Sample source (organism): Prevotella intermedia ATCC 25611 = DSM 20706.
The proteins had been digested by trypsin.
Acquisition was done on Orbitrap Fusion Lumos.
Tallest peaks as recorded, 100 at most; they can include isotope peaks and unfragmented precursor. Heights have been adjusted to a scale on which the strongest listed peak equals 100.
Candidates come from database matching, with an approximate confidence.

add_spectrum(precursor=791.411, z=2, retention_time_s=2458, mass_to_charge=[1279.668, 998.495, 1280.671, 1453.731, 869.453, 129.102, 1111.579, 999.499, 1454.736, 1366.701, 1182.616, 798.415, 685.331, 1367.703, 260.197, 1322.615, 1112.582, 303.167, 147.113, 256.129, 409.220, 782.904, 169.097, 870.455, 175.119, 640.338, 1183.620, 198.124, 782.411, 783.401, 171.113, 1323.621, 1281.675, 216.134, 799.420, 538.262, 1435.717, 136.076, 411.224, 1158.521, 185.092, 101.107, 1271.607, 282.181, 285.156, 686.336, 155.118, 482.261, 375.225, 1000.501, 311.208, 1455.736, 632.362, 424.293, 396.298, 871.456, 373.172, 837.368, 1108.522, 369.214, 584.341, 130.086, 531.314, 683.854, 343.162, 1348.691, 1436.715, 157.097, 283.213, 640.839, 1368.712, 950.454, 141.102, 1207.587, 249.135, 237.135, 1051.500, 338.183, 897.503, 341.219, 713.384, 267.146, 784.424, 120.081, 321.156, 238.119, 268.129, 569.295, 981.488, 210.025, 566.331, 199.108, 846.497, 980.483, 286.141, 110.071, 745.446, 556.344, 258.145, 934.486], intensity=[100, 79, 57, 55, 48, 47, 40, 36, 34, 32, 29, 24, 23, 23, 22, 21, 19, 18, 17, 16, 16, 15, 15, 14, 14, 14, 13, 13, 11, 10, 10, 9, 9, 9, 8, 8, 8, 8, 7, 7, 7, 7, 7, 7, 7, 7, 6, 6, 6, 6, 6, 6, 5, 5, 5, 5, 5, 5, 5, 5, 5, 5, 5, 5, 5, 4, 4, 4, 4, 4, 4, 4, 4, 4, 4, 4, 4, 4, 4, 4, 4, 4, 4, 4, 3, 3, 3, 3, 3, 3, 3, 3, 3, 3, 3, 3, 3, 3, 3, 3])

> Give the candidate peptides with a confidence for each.
#1 KSSPAIEAIFEAYR (90%)

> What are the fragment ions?
1279.67 y11
998.50 y8
1280.67 y11+i
1453.73 y13
869.45 y7
1111.58 y9
999.50 y8+i
1454.74 y13+i
1366.70 y12
1182.62 y10
798.42 y6
685.33 y5
1367.70 y12+i
1112.58 y9+i
303.17 b3
256.13 internal-SPA
409.22 y3
782.90 p-NH3²⁺
169.10 internal-PA
870.46 y7+i
175.12 y1
640.34 y11²⁺
1183.62 y10+i
198.12 b2-H2O
782.41 p-H2O²⁺
783.40 p-NH3²⁺+i
1281.68 y11+2i
216.13 b2
799.42 y6+i
538.26 y4
1435.72 y13-H2O
136.08 immonium Y
411.22 internal-PAIE
185.09 internal-SP
101.11 a1
282.18 internal-PAI
285.16 b3-H2O
686.34 y5+i
482.26 internal-PAIEA
1000.50 y8+2i
1455.74 y13+2i
871.46 y7+2i
369.21 internal-SPAI
584.34 b6
683.85 y12²⁺
343.16 internal-SSPA
1348.69 y12-H2O
1436.72 y13-H2O+i
157.10 internal-SP-CO
640.84 y11²⁺+i
1368.71 y12+2i
141.10 internal-PA-CO
338.18 y2
897.50 b9
713.38 b7
784.42 b8
120.08 immonium F
321.16 y2-NH3
238.12 internal-SPA-H2O
981.49 y8-H2O+i
566.33 b6-H2O
199.11 b2-NH3
980.48 y8-H2O
286.14 b3-NH3
556.34 a6

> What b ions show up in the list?
b2, b3, b6, b7, b8 and b9.

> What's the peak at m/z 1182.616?
m/z 1182.616 is identified as y10, representing the last 10 residues (AIEAIFEAYR), charge 1+.